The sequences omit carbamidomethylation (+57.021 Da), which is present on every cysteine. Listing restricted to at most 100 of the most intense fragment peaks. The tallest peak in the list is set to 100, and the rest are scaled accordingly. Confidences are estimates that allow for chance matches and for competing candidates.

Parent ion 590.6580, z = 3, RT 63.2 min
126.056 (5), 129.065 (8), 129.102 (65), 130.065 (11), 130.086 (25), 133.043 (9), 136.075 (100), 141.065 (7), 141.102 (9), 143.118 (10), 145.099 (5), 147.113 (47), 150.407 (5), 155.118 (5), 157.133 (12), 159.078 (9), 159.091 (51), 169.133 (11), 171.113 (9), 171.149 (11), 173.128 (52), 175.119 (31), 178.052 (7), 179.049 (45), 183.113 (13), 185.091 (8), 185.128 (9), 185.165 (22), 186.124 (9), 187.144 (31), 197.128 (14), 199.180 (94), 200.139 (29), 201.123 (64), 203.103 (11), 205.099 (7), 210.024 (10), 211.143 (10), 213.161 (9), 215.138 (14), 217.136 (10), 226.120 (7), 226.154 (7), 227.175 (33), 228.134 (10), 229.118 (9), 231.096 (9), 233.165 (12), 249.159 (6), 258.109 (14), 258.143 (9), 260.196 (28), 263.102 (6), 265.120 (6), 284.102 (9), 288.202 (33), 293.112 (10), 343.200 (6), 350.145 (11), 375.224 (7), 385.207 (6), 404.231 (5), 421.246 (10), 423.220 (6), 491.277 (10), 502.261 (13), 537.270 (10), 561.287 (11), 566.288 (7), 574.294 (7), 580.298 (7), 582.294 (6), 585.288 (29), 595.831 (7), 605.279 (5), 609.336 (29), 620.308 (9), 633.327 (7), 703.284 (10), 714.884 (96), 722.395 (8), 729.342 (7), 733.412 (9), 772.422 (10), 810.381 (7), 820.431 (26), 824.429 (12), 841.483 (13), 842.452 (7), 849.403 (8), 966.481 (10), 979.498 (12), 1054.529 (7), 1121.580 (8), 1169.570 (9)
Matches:
- LLDPPLHEFVPHDLK (confident)
Calculated monoisotopic mass: 1768.9512 Da
Matched intensity: 31%
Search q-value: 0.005
Neutral mass: 1768.952 Da
Marked peaks: 129.10 -> y1-H2O, 130.09 -> y1-NH3, 147.11 -> y1, 199.18 -> a2, 227.18 -> b2, 260.20 -> y2, 350.15 -> int(PHD), 375.22 -> y3, 421.25 -> b4-H2O, 561.29 -> y9++, 574.29 -> int(PPLHE), 609.34 -> y5, 714.88 -> y12++, 820.43 -> y14-NH3++, 1121.58 -> y9

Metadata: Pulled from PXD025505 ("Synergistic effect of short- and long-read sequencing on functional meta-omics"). The sample: organism: human gut metagenome; material: feces; clinical group: healthy; extract: protein fraction from sequential DNA/RNA/protein extraction, in-gel tryptic digest. Cleavage enzyme: trypsin. The instrument was Q Exactive HF.